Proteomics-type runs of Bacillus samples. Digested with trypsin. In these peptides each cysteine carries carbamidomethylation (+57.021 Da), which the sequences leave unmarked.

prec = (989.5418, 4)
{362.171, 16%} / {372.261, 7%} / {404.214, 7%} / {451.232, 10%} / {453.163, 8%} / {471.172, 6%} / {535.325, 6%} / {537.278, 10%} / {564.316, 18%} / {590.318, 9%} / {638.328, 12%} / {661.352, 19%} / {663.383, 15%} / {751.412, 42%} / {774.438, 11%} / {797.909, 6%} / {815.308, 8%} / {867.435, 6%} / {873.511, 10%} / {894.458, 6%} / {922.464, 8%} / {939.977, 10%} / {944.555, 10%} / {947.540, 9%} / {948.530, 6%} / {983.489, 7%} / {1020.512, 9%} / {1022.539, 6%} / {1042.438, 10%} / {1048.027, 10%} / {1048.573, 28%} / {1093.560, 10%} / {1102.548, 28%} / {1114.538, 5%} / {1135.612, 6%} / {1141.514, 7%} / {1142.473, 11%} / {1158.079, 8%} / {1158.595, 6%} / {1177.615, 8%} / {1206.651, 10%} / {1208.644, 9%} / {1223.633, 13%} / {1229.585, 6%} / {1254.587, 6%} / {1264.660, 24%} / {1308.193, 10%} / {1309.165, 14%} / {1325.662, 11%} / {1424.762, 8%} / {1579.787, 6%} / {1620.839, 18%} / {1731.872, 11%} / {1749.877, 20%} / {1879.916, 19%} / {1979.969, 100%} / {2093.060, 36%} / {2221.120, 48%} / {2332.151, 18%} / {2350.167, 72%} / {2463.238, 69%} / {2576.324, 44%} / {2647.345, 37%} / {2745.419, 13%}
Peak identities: y4+ (404.214), y6+ (590.318), y7+ (661.352), y8+ (774.438), b15++ (797.909), y9+ (873.511), y10+ (944.555), b22++ (1158.079), b23++ (1208.644), b25++ (1308.193)
Call: EADYTLLLHAGPEIAVASTKAYTAQIAVLAVLASVAADK, probability 0.90
Mods: none
Molecular formula: C179H292N44O56
Mass error: +0.7 ppm
Bond coverage: 10 of 38
Precursor neutral mass: 3954.138 Da
Order taken from the database: E1-A15, V16-Y22, A24-Q25, I26-L29, S34-V35, A36-K39